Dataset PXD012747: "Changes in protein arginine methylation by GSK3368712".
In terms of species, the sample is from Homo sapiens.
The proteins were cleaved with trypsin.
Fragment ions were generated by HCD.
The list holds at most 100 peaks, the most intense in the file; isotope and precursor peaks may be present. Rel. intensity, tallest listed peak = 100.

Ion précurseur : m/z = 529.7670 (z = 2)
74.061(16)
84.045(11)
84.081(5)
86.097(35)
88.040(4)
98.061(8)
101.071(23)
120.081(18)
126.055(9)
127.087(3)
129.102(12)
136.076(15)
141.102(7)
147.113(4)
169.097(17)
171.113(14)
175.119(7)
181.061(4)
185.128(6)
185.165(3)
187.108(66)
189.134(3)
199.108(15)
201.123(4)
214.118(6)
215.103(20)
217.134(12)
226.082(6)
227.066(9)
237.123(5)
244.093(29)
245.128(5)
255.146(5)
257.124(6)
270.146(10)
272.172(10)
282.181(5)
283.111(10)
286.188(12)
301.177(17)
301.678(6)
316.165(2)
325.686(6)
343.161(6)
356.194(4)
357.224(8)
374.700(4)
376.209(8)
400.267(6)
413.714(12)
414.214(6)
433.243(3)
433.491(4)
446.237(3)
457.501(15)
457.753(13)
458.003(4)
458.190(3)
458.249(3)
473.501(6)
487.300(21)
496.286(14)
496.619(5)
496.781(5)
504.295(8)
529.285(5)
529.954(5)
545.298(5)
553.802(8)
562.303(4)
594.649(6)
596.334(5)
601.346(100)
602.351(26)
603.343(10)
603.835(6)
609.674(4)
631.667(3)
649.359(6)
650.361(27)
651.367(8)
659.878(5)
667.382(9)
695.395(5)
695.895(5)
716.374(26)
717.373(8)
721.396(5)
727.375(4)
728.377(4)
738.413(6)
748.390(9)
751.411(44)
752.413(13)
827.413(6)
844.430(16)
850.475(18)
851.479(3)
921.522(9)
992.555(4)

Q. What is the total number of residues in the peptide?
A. The peptide is 9 residues long.

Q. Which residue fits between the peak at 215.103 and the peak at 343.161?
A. Taking the difference yields 128.058, in agreement with glutamine (Q), residue mass 128.059.

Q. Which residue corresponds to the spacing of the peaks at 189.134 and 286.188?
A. A residue mass of 97.053, that of proline (P), matches the observed gap of 97.054.

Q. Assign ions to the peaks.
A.
189.134,y1
286.188,y2
357.224,y3
504.295,y4
601.346,y5
301.177,y5++
716.374,y6
844.430,y7
215.103,b2
343.161,b3
458.190,b4
827.413,y7-NH3
413.714,y7-H2O++
88.040,a1
187.108,a2
316.165,int PFA
84.045,Q-NH3 immonium
101.071,Q immonium
120.081,F immonium
301.678,y5++ iso1
414.214,y7-H2O++ iso1
602.351,y5 iso1
717.373,y6 iso1

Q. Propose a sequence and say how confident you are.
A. DVQDPFAPR[Methyl] (confidence 0.99)

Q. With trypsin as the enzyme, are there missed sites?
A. No missed cleavages.